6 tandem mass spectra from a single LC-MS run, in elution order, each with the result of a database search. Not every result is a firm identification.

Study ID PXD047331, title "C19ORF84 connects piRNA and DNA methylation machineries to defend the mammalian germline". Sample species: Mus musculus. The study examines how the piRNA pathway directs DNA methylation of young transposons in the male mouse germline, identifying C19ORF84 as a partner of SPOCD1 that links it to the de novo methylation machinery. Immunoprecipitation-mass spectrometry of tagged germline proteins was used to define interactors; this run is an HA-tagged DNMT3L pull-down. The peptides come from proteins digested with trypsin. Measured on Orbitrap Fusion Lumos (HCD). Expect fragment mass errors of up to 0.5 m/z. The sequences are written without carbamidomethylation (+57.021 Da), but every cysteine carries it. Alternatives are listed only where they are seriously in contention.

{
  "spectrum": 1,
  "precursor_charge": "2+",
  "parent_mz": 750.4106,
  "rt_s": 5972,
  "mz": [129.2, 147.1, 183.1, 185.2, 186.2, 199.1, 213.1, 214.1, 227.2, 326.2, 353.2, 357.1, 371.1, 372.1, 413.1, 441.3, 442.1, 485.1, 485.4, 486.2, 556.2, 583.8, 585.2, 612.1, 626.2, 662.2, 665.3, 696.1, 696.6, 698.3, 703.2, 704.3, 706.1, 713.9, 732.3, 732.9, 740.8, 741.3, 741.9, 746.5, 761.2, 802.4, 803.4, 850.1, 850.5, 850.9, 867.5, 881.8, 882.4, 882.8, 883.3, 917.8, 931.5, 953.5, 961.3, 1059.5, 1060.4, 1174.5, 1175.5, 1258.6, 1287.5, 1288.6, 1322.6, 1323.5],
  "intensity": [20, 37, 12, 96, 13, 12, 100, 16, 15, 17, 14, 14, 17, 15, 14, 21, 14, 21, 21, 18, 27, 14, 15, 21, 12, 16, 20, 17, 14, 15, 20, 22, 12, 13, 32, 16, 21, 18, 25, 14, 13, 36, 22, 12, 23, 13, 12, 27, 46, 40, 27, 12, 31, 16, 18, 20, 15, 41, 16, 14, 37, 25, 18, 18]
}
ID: IVLN(deam)QEVM(ox)APGAIK
Probability correct: 0.95
Runners-up: none found
From protein: Cholesterol side-chain cleavage enzyme, mitochondrial (Cyp11a1, Q9QZ82)
Protein positions: 149-162
Observed mass: 1498.807 Da
Annotated peaks: 147.1 -> y1; 485.1 -> y5; 556.2 -> y6; 703.2 -> y7; 802.4 -> y8; 931.5 -> y9; 1059.5 -> y10; 1174.5 -> y11; 1287.5 -> y12; 213.1 -> b2; 326.2 -> b3; 441.3 -> b4; 698.3 -> b6; 129.2 -> y1-H2O; 371.1 -> y4-NH3; 185.2 -> a2; 413.1 -> a4; 741.3 -> prec-H2O++; 803.4 -> y8 isotope; 1060.4 -> y10 isotope; 1175.5 -> y11 isotope; 1288.6 -> y12 isotope

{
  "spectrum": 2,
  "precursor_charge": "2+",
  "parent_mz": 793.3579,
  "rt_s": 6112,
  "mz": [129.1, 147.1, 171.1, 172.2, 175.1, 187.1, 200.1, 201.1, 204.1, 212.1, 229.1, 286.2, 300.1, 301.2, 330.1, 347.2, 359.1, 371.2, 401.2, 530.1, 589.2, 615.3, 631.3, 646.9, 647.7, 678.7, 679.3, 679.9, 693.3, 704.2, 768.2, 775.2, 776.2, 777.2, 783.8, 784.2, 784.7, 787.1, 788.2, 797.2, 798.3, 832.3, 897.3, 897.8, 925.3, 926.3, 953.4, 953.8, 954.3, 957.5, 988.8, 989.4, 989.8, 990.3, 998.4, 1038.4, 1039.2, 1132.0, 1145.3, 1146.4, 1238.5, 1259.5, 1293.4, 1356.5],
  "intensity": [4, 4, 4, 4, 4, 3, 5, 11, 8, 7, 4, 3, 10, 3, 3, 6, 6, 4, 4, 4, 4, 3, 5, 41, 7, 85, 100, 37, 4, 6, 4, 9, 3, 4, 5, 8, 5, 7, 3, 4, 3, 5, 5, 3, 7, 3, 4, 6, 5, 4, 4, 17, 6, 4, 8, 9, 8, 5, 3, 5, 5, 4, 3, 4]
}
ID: not identified
Observed mass: 1584.701 Da

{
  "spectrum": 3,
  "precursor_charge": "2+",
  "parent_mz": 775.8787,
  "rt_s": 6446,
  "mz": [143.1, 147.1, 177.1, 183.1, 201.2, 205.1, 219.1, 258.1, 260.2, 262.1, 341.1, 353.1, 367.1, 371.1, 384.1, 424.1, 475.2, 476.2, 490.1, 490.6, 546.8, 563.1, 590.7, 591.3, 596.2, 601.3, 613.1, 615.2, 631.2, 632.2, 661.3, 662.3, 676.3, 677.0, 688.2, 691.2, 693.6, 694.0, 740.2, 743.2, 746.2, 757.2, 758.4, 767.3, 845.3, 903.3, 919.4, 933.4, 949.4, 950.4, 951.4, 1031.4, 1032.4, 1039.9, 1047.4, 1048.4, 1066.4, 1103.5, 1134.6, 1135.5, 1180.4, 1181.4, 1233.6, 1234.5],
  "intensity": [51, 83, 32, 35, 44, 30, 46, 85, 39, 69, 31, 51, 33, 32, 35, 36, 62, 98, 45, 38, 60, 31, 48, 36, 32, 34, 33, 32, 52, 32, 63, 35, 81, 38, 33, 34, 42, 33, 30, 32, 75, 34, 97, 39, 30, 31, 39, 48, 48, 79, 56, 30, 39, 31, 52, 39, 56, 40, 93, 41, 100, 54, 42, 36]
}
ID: GISLNM(ox)EQWSQ(deam)LK
Probability correct: 0.60
Runners-up: GISLNM(ox)EQ(deam)WSQLK, 0.35
The peaks do not settle the modification site.
From protein: Activated RNA polymerase II transcriptional coactivator p15 (Sub1, P11031)
Protein positions: 102-114
Observed mass: 1549.743 Da
Annotated peaks for the leading candidate: 147.1 -> y1; 260.2 -> y2; 476.2 -> y4; 919.4 -> y7; 1066.4 -> y8; 1180.4 -> y9; 590.7 -> y9++; 258.1 -> b3; 371.1 -> b4; 353.1 -> b4-H2O; 143.1 -> a2; 1181.4 -> y9 isotope

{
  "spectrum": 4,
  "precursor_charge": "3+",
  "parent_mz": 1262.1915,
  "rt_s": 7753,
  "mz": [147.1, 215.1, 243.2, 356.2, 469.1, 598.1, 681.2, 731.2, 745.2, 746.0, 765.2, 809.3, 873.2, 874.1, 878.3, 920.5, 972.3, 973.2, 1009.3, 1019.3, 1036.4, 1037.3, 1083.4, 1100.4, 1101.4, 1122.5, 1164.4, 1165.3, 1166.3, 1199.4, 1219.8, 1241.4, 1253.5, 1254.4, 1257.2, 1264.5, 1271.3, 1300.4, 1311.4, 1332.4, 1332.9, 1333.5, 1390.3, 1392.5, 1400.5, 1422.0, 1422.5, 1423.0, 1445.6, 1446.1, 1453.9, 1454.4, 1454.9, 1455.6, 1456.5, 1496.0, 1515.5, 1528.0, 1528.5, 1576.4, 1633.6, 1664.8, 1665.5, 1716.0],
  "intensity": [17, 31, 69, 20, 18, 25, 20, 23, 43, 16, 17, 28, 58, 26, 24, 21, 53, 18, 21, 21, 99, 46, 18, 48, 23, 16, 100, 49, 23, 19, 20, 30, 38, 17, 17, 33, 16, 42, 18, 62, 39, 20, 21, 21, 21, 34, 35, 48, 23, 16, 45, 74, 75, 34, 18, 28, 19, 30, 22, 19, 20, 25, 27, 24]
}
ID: LEITNCFPFPQHTEDDADFDEVQYQM(ox)EM(diox)MR
Probability correct: 0.45
Runners-up: LEITNCFPFPQHTEDDADFDEVQYQM(ox)EMM(diox)R, 0.40
The peaks do not settle the modification site.
From protein: Eukaryotic translation initiation factor 3 subunit H (Eif3h, Q91WK2)
Protein positions: 76-105
Observed mass: 3783.553 Da
Annotated peaks for the leading candidate: 469.1 -> y3; 598.1 -> y4; 745.2 -> y5; 873.2 -> y6; 1036.4 -> y7; 1164.4 -> y8; 1392.5 -> y10; 1100.4 -> y17++; 1332.4 -> y21++; 1454.4 -> y23++; 1528.0 -> y24++; 1664.8 -> y26++; 243.2 -> b2; 356.2 -> b3; 731.2 -> b6; 878.3 -> b7; 1122.5 -> b9; 1311.4 -> b22++; 1019.3 -> y7-NH3; 215.1 -> a2; 1219.8 -> y19++ or b10; 746.0 -> y5 isotope; 874.1 -> y6 isotope; 1037.3 -> y7 isotope; 1165.3 -> y8 isotope

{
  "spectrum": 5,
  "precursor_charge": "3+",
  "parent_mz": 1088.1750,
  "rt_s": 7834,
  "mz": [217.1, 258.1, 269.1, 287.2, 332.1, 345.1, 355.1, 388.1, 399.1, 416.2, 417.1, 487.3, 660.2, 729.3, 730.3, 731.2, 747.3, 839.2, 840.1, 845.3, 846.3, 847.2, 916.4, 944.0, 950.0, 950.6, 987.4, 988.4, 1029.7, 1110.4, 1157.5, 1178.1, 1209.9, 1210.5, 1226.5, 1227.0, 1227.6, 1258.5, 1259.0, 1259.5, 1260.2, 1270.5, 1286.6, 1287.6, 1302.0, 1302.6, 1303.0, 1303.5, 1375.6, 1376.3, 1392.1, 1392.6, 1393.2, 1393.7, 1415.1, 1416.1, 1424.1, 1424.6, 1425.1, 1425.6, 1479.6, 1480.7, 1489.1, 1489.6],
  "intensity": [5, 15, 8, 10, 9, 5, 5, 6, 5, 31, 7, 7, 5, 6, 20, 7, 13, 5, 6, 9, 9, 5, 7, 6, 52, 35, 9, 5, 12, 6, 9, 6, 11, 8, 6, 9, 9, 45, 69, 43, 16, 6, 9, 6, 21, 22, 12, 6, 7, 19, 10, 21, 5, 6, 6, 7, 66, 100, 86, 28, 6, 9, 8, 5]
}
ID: ASQEPFSPAEDVM(ox)ETDLLEGLAAN(deam)QDRPSK
Probability correct: 0.60
Runners-up: ASQEPFSPAEDVM(ox)ETDLLEGLAANQ(deam)DRPSK, 0.25; ASQEPFSP(ox)AEDVMETDLLEGLAAN(deam)QDRPSK, 0.05
The peaks do not settle the modification site.
Observed mass: 3261.503 Da
Annotated peaks for the leading candidate: 487.3 -> y4; 730.3 -> y6; 845.3 -> y7; 916.4 -> y8; 987.4 -> y9; 1157.5 -> y11; 1286.6 -> y12; 1259.0 -> y23++; 1302.6 -> y24++; 1375.6 -> y25++; 1424.6 -> y26++; 950.0 -> y26+++; 1489.1 -> y27++; 287.2 -> b3; 416.2 -> b4; 660.2 -> b6; 747.3 -> b7; 217.1 -> y2-NH3; 1479.6 -> y27-H2O++; 269.1 -> b3-H2O; 399.1 -> b4-NH3; 729.3 -> b7-H2O; 388.1 -> a4; 1029.7 -> y28-H2O+++ or y28-NH3+++; 1209.9 -> y22++ or b23++; 417.1 -> b4 isotope; 731.2 -> y6 isotope; 988.4 -> y9 isotope; 1287.6 -> y12 isotope

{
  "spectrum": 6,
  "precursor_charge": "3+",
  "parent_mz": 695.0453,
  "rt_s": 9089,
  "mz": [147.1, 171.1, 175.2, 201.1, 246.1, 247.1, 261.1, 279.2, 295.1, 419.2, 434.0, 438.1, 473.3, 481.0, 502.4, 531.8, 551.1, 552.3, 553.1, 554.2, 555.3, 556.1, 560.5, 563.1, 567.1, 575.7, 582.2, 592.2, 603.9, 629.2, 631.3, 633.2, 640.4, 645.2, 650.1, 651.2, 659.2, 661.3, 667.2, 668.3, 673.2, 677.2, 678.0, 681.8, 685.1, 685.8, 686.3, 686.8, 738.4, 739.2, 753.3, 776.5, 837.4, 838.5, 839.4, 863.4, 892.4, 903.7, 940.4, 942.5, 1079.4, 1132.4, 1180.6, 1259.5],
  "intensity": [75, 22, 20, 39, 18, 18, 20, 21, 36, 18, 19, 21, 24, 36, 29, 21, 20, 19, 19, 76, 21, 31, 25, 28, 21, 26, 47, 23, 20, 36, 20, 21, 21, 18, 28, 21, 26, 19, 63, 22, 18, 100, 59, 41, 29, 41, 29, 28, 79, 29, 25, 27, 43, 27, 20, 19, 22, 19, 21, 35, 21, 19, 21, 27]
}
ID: YEGDIPASVAELVALPGVGPK selected as M+1
Probability correct: 0.99
Runners-up: none found
From protein: Endonuclease III-like protein 1 (Nthl1, O35980)
Protein positions: 188-208
Observed mass: 2082.114 Da (M+1 peak)
Annotated peaks: 147.1 -> y1; 554.2 -> y6; 667.2 -> y7; 738.4 -> y8; 837.4 -> y9; 419.2 -> y9++; 1079.4 -> y11; 575.7 -> y12++; 753.3 -> y16++; 502.4 -> b10++; 1132.4 -> b11; 673.2 -> b13++; 555.3 -> y6 isotope; 668.3 -> y7 isotope; 739.2 -> y8 isotope; 838.5 -> y9 isotope